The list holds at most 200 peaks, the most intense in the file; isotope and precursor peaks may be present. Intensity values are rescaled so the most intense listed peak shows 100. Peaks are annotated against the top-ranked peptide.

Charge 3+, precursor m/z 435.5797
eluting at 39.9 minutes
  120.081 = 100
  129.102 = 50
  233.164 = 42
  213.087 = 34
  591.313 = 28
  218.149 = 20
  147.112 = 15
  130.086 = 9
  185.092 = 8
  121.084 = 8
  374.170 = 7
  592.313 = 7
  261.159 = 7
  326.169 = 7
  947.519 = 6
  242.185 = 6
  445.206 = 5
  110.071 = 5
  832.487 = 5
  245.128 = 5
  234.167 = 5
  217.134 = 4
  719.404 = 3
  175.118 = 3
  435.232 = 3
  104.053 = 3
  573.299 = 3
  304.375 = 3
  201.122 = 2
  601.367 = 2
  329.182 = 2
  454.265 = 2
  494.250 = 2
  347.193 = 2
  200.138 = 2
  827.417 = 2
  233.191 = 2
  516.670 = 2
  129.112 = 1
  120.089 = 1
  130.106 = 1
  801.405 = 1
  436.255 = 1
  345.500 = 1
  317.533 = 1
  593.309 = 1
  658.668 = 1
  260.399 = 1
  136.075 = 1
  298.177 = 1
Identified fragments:
y1+ +K: 147.112
y2+ +A: 218.149
y3+ +E: 347.193
y5+ +PF: 591.313
y6+ +K: 719.404
y7+ +L: 832.487
y8+ +D: 947.519
b2+ +LF: 261.159
y1-H2O+: 129.102
y1-NH3+: 130.086
y2-H2O+: 200.138
y2-NH3+: 201.122
y3-H2O+: 329.182
y5-H2O+: 573.299
a2+: 233.164
internal PD-CO: 185.092
internal PD: 213.087
internal FP-CO: 217.134
internal LK: 242.185
internal FP: 245.128
internal PDL: 326.169
internal PFE: 374.170
internal PFEA: 445.206
internal PDLK: 454.265
imm(F): 120.081
imm(F) iso1: 121.084
y1-H2O+ iso1: 130.106
a2+ iso1: 234.167
y5+ iso1: 592.313
Likeliest peptide: LFPDLKPFEAK
Posterior probability: 99%
Modifications: none; Molecular formula: C64H97N13O16; Theoretical neutral mass: 1303.7176 Da; Explained intensity: 91%; Backbone bonds with an ion: 8 of 10

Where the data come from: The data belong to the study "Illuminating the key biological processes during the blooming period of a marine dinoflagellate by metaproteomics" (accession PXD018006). The sample was taken from Prorocentrum donghaiense. Metaproteomic comparison of field-collected cells of the bloom-forming marine dinoflagellate Prorocentrum donghaiense at non-bloom, mid-bloom and late-bloom stages, asking how high biomass growth is sustained under low CO2 and inorganic nutrients. The deposited runs appear to be high-pH fractions of peptide samples. Sample conditions: material: cells (field phytoplankton); setting: coastal sea, dinoflagellate bloom area; extract: tryptic peptides, high-pH reversed-phase fraction. The peptides result from digestion with trypsin. Instrument: Q Exactive HF; fragmentation: HCD.